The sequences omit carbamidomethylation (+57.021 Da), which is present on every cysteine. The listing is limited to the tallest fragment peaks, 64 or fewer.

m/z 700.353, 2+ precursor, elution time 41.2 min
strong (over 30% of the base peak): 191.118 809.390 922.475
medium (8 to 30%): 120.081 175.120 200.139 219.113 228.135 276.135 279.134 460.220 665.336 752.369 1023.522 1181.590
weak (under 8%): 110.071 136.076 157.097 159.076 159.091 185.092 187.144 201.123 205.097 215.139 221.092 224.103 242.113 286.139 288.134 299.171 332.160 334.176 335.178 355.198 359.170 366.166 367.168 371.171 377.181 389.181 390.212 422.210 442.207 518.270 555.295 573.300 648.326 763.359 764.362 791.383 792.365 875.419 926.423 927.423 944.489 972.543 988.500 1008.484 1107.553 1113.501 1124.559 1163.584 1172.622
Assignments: {"175.12": "y1 +R", "390.21": "y3 +NT", "518.27": "y4 +Q", "665.34": "y5 +F", "752.37": "y6 +S", "809.39": "y7 +G", "922.48": "y8 +I", "1023.52": "y9 +T", "1181.59": "y11 +GT", "219.11": "b2 +AF", "276.14": "b3 +G", "377.18": "b4 +T", "791.38": "y7-H2O", "792.37": "y7-NH3", "1107.55": "y10-NH3", "1163.58": "y11-H2O", "359.17": "b4-H2O", "460.22": "b5-H2O", "573.30": "b6-H2O", "191.12": "a2", "159.08": "internal GT", "187.14": "internal TI-CO", "205.10": "internal FG", "215.14": "internal TI", "120.08": "imm(F)"}
Proposed sequence: AFGTTIGSFQNTR (secure, 99%)
Elemental formula: C61H94N18O20
Monoisotopic mass: 1398.6892 Da
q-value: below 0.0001

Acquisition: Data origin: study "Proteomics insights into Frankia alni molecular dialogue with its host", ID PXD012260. The sample originates from Frankia alni ACN14a. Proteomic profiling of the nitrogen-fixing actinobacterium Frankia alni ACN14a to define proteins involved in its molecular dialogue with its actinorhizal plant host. Sample conditions: strain: ACN14a. The enzyme used for digestion was trypsin. The measurements were made on Q Exactive.